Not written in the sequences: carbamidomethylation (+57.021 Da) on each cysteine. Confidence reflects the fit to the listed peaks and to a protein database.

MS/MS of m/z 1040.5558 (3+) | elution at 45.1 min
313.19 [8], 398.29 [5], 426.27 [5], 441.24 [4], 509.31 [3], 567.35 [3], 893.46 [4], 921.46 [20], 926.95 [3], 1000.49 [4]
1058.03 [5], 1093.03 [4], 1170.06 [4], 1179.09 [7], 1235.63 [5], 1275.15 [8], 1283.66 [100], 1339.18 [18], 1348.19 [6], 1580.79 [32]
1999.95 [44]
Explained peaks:
b5 426.27
int. PIATAL 567.35
y8 921.46
y17++ 926.95
y18++ 1000.49
y11 1235.63
y24-NH3++ 1275.15
y24++ 1283.66
y25-NH3++ 1339.18
y14 1580.79
y18 1999.95
Ranking:
1. AGLALQPIATALFANSPFTEGKPNGFLSMR: toss-up, 60%

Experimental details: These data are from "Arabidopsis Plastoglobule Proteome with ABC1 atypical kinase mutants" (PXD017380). The biological source of the sample is Arabidopsis thaliana. Conditions of this sample: strain: Col-0; time: 2.5 weeks growth; medium: soil, 16 hour photoperiod. Digestion protease: trypsin. Which instrument? Q Exactive.